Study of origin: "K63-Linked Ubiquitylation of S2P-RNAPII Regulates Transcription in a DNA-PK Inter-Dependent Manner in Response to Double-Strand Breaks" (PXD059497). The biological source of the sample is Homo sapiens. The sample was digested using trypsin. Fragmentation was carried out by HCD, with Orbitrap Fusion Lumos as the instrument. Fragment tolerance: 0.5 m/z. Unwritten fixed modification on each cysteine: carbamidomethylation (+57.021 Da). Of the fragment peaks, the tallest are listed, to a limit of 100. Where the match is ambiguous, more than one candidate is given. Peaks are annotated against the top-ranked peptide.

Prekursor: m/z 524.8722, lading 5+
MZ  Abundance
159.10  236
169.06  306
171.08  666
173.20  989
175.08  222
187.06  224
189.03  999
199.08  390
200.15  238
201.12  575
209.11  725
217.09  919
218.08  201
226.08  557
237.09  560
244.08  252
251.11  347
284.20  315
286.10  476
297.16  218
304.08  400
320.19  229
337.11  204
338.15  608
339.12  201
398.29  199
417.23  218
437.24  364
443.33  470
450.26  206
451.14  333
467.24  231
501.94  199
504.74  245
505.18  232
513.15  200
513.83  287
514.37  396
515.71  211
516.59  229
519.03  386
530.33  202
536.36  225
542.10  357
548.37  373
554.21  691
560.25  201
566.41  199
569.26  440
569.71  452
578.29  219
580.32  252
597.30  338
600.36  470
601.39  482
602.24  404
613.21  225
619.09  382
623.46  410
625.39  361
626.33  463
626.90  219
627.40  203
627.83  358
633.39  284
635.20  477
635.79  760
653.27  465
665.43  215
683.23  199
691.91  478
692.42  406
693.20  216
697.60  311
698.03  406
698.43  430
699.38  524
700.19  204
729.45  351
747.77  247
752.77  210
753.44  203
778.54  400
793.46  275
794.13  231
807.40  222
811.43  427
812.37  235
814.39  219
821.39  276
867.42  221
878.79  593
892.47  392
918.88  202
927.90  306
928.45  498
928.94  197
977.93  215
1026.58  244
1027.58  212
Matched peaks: 284.20 -> y2; 569.26 -> y4; 698.43 -> y5; 811.43 -> y6; 513.83 -> y8^2; 699.38 -> y11^2; 821.39 -> y13^2; 878.79 -> y14^2; 928.45 -> y15^2; 977.93 -> y16^2; 201.12 -> b2; 417.23 -> b4; 530.33 -> b5; 793.46 -> y6-18; 173.20 -> a2; 1026.58 -> y8 or b18^2; 812.37 -> y6+i
Best hit: LSESLHVVDENKNESKLEREHK
P(correct): 99%
Molecular formula: C110H182N34O40
Cleavages seen: 13 of 21
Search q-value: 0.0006
Species: Homo sapiens
Neutral mass: 2619.325 Da
Stretches of unproven order: L1-S2, E3-S4, E10-N11, K12-E14, S15-K16, R19-E20, H21-K22